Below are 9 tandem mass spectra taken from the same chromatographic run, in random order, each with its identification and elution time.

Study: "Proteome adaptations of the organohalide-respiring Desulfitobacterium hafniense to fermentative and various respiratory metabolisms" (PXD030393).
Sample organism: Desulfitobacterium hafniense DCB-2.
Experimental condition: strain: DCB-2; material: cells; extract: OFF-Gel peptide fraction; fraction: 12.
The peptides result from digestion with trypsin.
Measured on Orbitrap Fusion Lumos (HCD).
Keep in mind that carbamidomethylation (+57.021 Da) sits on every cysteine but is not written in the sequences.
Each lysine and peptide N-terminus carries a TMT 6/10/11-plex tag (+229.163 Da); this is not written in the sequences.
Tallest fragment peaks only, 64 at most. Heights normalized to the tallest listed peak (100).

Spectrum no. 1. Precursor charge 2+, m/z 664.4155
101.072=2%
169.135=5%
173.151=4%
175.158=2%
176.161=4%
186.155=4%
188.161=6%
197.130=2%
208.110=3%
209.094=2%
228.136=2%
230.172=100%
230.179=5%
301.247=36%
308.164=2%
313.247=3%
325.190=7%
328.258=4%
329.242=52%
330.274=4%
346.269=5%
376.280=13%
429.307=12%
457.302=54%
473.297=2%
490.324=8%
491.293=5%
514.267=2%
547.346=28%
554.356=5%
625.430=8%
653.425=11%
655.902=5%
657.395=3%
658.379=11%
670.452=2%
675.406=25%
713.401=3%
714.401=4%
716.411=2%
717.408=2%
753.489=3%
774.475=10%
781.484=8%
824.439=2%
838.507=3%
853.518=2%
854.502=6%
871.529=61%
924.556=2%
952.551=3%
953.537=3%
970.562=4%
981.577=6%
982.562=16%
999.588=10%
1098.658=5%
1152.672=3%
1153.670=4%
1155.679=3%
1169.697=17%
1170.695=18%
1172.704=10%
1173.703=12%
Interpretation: VQPVQGNK
Est. probability: 99%
Alternative assignments: -
Interpreted peaks:
- imm. Q, 101.07
- int PV-CO, 169.14
- int PV, 197.13
- int VQ, 228.14
- intact tag, 230.17
- a1, 301.25
- int QPV, 325.19
- b1, 329.24
- y1, 376.28
- a2, 429.31
- b2, 457.30
- y2-NH3, 473.30
- y2, 490.32
- y3, 547.35
- b3, 554.36
- a4, 625.43
- b4, 653.43
- precursor-NH3²⁺, 655.90
- y4-H2O, 657.40
- y4-NH3, 658.38
- y4, 675.41
- a5, 753.49
- y5, 774.48
- b5, 781.48
- b6, 838.51
- y6-NH3, 854.50
- y6, 871.53
- a7, 924.56
- b7, 952.55
- y7-NH3, 982.56
- y7, 999.59
tR = 58.0 min

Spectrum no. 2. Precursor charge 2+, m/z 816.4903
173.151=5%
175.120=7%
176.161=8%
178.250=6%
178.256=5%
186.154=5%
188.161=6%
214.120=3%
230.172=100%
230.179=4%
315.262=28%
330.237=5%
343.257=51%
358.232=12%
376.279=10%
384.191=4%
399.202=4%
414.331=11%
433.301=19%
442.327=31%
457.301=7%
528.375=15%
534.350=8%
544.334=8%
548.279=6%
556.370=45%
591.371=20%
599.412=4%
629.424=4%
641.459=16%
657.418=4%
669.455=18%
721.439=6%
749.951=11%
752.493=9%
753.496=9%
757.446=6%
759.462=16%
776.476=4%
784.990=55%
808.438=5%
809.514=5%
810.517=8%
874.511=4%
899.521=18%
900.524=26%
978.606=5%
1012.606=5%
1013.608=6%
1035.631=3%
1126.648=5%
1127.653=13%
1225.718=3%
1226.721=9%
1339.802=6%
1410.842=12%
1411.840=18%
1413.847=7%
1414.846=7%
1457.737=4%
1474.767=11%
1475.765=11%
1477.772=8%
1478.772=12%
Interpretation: LVNLM[+15.9949]GPAGTGK
Est. probability: 99%
Alternative assignments: -
Interpreted peaks:
- intact tag, 230.17
- a1, 315.26
- b1, 343.26
- y1, 376.28
- int PAGTG, 384.19
- a2, 414.33
- y2, 433.30
- b2, 442.33
- a3, 528.38
- y3, 534.35
- b3, 556.37
- y4, 591.37
- a4, 641.46
- b4, 669.46
- b5-CH4SO, 752.49
- y6, 759.46
- b6-CH4SO, 809.51
- y8-CH4SO, 899.52
- y9-CH4SO, 1012.61
- y10-CH4SO, 1126.65
- y11-CH4SO, 1225.72
tR = 85.2 min

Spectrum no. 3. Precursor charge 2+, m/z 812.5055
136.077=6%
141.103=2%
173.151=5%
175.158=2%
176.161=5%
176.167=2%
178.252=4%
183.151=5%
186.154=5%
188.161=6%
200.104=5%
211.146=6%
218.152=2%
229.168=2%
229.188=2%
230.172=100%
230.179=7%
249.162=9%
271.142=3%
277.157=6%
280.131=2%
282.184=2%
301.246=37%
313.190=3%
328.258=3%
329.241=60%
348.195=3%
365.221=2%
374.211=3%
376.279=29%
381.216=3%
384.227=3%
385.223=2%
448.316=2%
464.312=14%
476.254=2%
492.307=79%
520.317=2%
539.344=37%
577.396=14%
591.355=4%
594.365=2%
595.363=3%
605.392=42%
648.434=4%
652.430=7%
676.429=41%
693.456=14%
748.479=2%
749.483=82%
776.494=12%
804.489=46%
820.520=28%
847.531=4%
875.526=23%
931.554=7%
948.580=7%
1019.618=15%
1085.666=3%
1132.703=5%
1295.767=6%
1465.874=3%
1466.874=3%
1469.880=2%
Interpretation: VYIAQAPLYK
Est. probability: 99%
Alternative assignments: -
Interpreted peaks:
- imm. Y, 136.08
- int PL-CO, 183.15
- int AQ, 200.10
- int PL, 211.15
- intact tag, 230.17
- int YI-CO, 249.16
- int AQA, 271.14
- int YI, 277.16
- int APL, 282.18
- a1, 301.25
- int IAQ, 313.19
- b1, 329.24
- int YIA, 348.20
- int PLY, 374.21
- y1, 376.28
- int IAQA, 384.23
- a2, 464.31
- int YIAQ, 476.25
- b2, 492.31
- y2, 539.34
- a3, 577.40
- b3, 605.39
- a4, 648.43
- y3, 652.43
- b4, 676.43
- y4, 749.48
- a5, 776.49
- b5, 804.49
- y5, 820.52
- a6, 847.53
- b6, 875.53
- y6-NH3, 931.55
- y6, 948.58
- y7, 1019.62
- b8, 1085.67
- y8, 1132.70
- y9, 1295.77
tR = 93.7 min

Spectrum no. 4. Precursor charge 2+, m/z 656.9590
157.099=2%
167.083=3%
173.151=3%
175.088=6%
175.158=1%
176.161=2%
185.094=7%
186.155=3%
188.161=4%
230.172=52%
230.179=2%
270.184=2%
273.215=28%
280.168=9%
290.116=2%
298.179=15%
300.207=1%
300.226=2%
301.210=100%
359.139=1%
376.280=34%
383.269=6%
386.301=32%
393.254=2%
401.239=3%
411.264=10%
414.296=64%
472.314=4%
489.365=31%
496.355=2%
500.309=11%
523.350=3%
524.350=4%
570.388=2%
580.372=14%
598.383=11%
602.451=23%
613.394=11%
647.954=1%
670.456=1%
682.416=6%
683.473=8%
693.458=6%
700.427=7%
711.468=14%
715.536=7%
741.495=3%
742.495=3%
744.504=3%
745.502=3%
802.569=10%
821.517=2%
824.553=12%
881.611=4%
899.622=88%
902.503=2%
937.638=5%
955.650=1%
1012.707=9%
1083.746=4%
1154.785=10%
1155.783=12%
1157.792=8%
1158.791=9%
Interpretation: AIPSIILK
Est. probability: 99%
Alternative assignments: -
Interpreted peaks:
- int PS-CO, 157.10
- int PS-H2O, 167.08
- int PS, 185.09
- intact tag, 230.17
- a1, 273.22
- int IPS-H2O, 280.17
- int IPS, 298.18
- b1, 301.21
- y1, 376.28
- a2, 386.30
- int IPSI, 411.26
- b2, 414.30
- y2, 489.37
- int PSIIL, 524.35
- a4, 570.39
- b4-H2O, 580.37
- b4, 598.38
- y3, 602.45
- precursor-H2O²⁺, 647.95
- a5, 683.47
- b5-H2O, 693.46
- b5, 711.47
- y4, 715.54
- y5, 802.57
- b6, 824.55
- y6-H2O, 881.61
- y6, 899.62
- b7, 937.64
- y7, 1012.71
tR = 103.2 min

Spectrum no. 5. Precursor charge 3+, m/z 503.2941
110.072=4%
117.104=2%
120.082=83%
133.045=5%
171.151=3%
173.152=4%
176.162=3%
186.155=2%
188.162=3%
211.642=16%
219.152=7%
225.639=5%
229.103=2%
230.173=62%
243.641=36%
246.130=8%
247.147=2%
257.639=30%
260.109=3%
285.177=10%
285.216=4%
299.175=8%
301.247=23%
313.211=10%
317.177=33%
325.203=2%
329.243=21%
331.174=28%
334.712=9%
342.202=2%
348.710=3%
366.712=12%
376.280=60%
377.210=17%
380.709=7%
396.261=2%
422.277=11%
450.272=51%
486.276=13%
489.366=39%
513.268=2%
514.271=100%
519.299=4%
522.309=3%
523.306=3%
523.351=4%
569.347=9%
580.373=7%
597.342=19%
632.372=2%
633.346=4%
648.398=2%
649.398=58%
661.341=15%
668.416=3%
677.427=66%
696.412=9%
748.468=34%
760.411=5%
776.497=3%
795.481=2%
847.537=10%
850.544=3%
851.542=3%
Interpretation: M[+15.9949]HFVVCLK
Est. probability: 99%
Alternative assignments: -
Interpreted peaks:
- imm. H, 110.07
- imm. F, 120.08
- imm. C(cam), 133.05
- int FV-CO, 219.15
- intact tag, 230.17
- int FV, 247.15
- b2²⁺, 257.64
- int VC, 260.11
- y3²⁺, 325.20
- b3²⁺, 331.17
- y1, 376.28
- b1, 377.21
- b4²⁺, 380.71
- b2-CH4SO, 450.27
- a2, 486.28
- y2, 489.37
- b2, 514.27
- b3-CH4SO, 597.34
- y3-NH3, 632.37
- a3, 633.35
- y3, 649.40
- b3, 661.34
- b4-CH4SO, 696.41
- y4, 748.47
- b4, 760.41
- b5-CH4SO, 795.48
- y5, 847.54
tR = 77.2 min

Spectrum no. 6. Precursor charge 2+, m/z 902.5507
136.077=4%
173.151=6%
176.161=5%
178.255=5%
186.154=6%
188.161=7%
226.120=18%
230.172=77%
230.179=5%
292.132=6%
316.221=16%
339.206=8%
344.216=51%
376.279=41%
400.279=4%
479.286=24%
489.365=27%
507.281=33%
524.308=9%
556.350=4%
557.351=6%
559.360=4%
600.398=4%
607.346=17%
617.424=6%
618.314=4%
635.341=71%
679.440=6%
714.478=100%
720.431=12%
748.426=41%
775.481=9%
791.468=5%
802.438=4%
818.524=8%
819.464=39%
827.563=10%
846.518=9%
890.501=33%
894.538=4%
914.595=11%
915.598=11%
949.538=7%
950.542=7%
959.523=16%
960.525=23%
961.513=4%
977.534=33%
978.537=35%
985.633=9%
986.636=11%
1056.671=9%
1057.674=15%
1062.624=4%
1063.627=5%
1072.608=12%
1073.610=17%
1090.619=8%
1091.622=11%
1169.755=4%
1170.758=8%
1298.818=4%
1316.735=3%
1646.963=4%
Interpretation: NYQLAASLPQLK
Est. probability: 99%
Alternative assignments: -
Interpreted peaks:
- imm. Y, 136.08
- int PQ, 226.12
- intact tag, 230.17
- int YQ, 292.13
- a1, 316.22
- int LPQ, 339.21
- b1, 344.22
- y1, 376.28
- a2, 479.29
- y2, 489.37
- b2, 507.28
- y3-NH3, 600.40
- a3, 607.35
- y3, 617.42
- b3-NH3, 618.31
- b3, 635.34
- y4, 714.48
- a4, 720.43
- b4, 748.43
- a5, 791.47
- b5-NH3, 802.44
- b5, 819.46
- y5, 827.56
- b6, 890.50
- y6, 914.60
- y6 M+1, 915.60
- a7, 949.54
- a7 M+1, 950.54
- b7-H2O, 959.52
- b7, 977.53
- b7 M+1, 978.54
- y7, 985.63
- y7 M+1, 986.64
- y8, 1056.67
- a8, 1062.62
- b8-H2O, 1072.61
- b8, 1090.62
- b8 M+1, 1091.62
- y9, 1169.76
tR = 98.1 min

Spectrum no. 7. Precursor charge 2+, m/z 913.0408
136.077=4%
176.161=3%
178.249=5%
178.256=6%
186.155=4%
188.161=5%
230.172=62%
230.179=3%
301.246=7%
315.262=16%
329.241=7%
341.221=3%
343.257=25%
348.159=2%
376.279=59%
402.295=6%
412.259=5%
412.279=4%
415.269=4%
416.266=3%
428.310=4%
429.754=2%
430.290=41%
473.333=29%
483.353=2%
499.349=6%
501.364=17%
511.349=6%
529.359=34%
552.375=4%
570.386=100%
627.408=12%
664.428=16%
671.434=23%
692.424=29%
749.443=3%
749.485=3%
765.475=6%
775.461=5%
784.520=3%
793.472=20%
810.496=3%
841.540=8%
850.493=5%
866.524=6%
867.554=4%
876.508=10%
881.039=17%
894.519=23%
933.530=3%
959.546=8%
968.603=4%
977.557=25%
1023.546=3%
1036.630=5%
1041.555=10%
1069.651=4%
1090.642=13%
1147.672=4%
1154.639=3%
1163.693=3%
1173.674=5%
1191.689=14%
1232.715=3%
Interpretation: LSVYTTM[+15.9949]ITPPK
Est. probability: 99%
Alternative assignments: -
Interpreted peaks:
- imm. Y, 136.08
- intact tag, 230.17
- a1, 315.26
- b1, 343.26
- y1, 376.28
- a2, 402.30
- b2-H2O, 412.28
- b2, 430.29
- y2, 473.33
- a3, 501.36
- b3-H2O, 511.35
- b3, 529.36
- y3-H2O, 552.38
- y3, 570.39
- a4, 664.43
- y4, 671.43
- b4, 692.42
- a5, 765.48
- b5-H2O, 775.46
- y5, 784.52
- b5, 793.47
- a6, 866.52
- y6-CH4SO, 867.55
- b6-H2O, 876.51
- precursor-CH4SO²⁺, 881.04
- b6, 894.52
- y7-CH4SO, 968.60
- b7-CH4SO, 977.56
- b7-H2O, 1023.55
- b7, 1041.56
- y8-CH4SO, 1069.65
- b8-CH4SO, 1090.64
- b8, 1154.64
- b9-CH4SO, 1191.69
- y9-CH4SO, 1232.72
tR = 92.5 min

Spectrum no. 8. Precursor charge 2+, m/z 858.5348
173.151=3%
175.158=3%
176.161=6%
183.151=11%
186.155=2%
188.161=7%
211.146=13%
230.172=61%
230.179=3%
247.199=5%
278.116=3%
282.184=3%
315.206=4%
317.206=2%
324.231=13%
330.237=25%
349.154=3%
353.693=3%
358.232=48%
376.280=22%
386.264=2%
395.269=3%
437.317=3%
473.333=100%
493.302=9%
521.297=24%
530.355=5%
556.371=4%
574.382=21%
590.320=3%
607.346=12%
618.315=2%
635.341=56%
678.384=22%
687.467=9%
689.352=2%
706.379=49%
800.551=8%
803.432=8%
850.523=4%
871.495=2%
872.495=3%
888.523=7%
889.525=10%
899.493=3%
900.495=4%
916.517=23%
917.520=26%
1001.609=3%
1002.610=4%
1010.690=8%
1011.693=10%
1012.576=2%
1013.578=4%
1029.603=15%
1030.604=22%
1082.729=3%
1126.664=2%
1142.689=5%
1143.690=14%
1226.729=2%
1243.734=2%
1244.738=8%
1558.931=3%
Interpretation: QYNAPILLTPK
Est. probability: 99%
Alternative assignments: -
Interpreted peaks:
- int PI-CO, 183.15
- int PI, 211.15
- intact tag, 230.17
- int YN, 278.12
- int API, 282.18
- int PIL, 324.23
- a1, 330.24
- int YNA, 349.15
- b1, 358.23
- y1, 376.28
- int APIL, 395.27
- int PILL, 437.32
- y2, 473.33
- a2, 493.30
- b2, 521.30
- y3-H2O, 556.37
- y3, 574.38
- a3, 607.35
- b3-NH3, 618.32
- b3, 635.34
- a4, 678.38
- y4, 687.47
- b4-NH3, 689.35
- b4, 706.38
- y5, 800.55
- b5, 803.43
- a6, 888.52
- b6-NH3, 899.49
- b6-NH3 M+1, 900.50
- b6, 916.52
- b6 M+1, 917.52
- a7, 1001.61
- y7, 1010.69
- y7 M+1, 1011.69
- b7-NH3, 1012.58
- b7, 1029.60
- b8, 1142.69
- b9, 1243.73
tR = 94.6 min

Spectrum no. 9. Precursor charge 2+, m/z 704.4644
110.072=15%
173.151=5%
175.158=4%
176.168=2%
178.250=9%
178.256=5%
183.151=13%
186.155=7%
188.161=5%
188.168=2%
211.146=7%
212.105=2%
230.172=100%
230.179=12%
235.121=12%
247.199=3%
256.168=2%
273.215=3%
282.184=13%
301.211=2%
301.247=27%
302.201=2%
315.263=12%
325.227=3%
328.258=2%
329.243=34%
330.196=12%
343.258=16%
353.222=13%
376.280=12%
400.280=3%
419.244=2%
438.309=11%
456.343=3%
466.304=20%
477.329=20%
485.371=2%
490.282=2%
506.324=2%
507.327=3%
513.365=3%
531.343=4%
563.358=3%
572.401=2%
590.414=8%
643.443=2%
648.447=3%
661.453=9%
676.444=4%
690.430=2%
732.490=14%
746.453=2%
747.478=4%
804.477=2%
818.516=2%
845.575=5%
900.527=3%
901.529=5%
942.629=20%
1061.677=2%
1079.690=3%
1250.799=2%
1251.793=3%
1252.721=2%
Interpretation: VHPIAAITK
Est. probability: 99%
Alternative assignments: -
Interpreted peaks:
- imm. H, 110.07
- int PI-CO, 183.15
- int PI, 211.15
- intact tag, 230.17
- int HP, 235.12
- int IAA, 256.17
- int PIA, 282.18
- a1, 301.25
- b1, 329.24
- int PIAA, 353.22
- y1, 376.28
- int HPIA, 419.24
- a2, 438.31
- b2, 466.30
- y2, 477.33
- y8-H2O²⁺, 531.34
- b3, 563.36
- y3-H2O, 572.40
- y3, 590.41
- y4-H2O, 643.44
- a4, 648.45
- y4, 661.45
- b4, 676.44
- y5, 732.49
- b5, 747.48
- b6, 818.52
- y6, 845.58
- y7, 942.63
- y8-H2O, 1061.68
- y8, 1079.69
tR = 70.6 min